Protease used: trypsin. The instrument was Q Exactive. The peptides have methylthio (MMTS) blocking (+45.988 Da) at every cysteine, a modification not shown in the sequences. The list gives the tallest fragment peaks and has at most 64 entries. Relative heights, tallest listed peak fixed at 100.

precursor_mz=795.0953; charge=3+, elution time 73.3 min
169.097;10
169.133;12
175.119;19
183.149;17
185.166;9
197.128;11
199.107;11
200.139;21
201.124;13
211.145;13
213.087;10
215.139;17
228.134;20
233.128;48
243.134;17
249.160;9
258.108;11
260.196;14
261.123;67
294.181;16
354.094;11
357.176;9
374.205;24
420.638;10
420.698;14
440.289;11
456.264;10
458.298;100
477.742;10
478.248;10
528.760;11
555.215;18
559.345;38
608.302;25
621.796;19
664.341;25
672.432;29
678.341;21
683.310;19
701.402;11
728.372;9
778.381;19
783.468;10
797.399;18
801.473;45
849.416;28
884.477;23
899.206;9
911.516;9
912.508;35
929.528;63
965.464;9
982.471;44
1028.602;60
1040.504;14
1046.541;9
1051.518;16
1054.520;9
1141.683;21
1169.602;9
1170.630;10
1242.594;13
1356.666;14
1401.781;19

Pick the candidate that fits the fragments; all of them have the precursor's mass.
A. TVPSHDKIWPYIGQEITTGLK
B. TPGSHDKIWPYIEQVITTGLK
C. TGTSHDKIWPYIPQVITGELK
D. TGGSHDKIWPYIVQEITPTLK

D, sequence TGGSHDKIWPYIVQEITPTLK. Matched ions (b and y): 2 for A, 2 for B, 1 for C and 15 for D.

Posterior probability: 99%
Ions assigned: y2 = 260.196; y4 = 458.298; y5 = 559.345; y6 = 672.432; y7 = 801.473; y8 = 929.528; y9 = 1028.602; y10 = 1141.683; y12^2 = 701.402; b6 = 555.215; b7 = 683.310; b9 = 982.471; b11 = 1242.594; b11^2 = 621.796; b12^2 = 678.341; y4-H2O = 440.289; y7-H2O = 783.468; y8-H2O = 911.516; y8-NH3 = 912.508; y8-H2O^2 = 456.264; b8-H2O = 778.381; int. IT-H2O = 197.128; int. TP = 199.107; int. VQ-CO = 200.139; int. IT = 215.139; int. VQ = 228.134; int. PY-CO = 233.128; int. EI = 243.134; int. QE = 258.108; int. PY = 261.123; int. VQE = 357.176; int. PYI = 374.205